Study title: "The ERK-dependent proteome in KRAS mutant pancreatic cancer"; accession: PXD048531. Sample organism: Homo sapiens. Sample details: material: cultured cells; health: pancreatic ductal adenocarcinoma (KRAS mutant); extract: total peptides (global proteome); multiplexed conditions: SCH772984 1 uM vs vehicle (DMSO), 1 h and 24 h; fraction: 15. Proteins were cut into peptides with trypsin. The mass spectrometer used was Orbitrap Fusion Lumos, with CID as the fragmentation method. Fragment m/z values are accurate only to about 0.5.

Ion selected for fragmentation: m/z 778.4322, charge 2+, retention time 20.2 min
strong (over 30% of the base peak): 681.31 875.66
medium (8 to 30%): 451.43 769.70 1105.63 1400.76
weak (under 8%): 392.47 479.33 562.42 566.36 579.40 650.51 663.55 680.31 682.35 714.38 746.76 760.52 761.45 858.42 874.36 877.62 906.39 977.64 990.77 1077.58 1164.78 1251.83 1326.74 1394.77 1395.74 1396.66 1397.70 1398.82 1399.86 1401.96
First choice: (+304.21)-SSSDPQAQK(+304.21)
How sure: 99%
PTMs: a TMTpro tag on the N-terminus and a TMTpro tag on K9; Monoisotopic mass: 1554.8499 Da; Precursor error: -0.0 ppm; Bond coverage: 7 of 8; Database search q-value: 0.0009; Organism: Homo sapiens; Precursor neutral mass: 1554.850 Da; Residues the ladder does not order: P5-Q6
Fragment matches:
- 392.47: b1
- 451.43: y1 or a2
- 479.33: b2
- 566.36: b3
- 579.40: y2
- 650.51: y3
- 681.31: b4
- 682.35: b4 iso1
- 769.70: prec-H2O++
- 875.66: y5
- 906.39: b6
- 977.64: b7
- 990.77: y6
- 1105.63: b8
- 1164.78: y8